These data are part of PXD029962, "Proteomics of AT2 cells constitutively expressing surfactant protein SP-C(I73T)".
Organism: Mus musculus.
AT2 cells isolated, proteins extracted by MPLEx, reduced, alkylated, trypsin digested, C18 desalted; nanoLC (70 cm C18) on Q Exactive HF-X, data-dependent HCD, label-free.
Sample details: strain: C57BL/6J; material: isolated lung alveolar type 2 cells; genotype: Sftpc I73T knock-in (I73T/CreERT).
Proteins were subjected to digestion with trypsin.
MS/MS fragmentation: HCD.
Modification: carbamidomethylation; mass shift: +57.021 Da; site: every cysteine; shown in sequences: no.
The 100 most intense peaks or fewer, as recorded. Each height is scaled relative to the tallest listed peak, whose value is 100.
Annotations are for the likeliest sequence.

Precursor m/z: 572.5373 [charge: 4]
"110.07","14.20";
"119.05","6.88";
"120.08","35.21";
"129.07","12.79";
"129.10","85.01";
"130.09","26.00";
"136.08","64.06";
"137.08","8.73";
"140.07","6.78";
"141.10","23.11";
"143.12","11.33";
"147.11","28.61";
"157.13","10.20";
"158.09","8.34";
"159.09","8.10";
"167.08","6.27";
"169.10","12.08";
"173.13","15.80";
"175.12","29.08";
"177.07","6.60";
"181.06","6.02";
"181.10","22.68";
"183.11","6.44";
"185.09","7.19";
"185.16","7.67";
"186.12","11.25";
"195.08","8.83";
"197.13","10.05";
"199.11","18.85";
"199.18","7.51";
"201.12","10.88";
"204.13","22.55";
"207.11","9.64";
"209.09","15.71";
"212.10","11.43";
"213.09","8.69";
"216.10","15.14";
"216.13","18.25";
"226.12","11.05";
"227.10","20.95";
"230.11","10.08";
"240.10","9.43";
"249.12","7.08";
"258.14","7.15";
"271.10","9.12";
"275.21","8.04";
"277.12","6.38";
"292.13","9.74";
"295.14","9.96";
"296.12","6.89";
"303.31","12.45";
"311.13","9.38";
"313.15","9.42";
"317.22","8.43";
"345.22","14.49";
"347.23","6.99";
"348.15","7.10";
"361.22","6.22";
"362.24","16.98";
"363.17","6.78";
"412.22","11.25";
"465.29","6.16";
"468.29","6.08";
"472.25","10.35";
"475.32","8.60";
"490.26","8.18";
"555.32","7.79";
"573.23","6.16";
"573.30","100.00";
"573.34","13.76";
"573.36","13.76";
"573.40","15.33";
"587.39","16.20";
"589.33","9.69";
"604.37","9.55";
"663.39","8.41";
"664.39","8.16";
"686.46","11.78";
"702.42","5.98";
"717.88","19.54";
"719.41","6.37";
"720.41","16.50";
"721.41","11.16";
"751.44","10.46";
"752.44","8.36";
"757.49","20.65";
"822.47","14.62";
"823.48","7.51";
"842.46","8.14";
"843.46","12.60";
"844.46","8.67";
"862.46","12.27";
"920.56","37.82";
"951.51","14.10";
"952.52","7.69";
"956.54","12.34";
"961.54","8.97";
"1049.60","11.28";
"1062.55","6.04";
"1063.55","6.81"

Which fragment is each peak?
147.11 [y1], 275.21 [y2], 362.24 [y3], 475.32 [y4], 604.37 [y5], 751.44 [y6], 822.47 [y7], 951.51 [y8], 230.11 [b2], 129.10 [y1-H2O], 130.09 [y1-NH3], 1062.55 [y9-NH3], 212.10 [b2-H2O], 213.09 [b2-NH3], 313.15 [b3-H2O], 412.22 [b4-H2O], 348.15 [internal EAF], 363.17 [internal QAY], 120.08 [imm F], 136.08 [imm Y], 137.08 [imm Y M+1], 752.44 [y6 M+1], 823.48 [y7 M+1], 952.52 [y8 M+1], 1063.55 [y9-NH3 M+1]

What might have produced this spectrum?
1. QTTVSNSQQAYQEAFEISKK	99%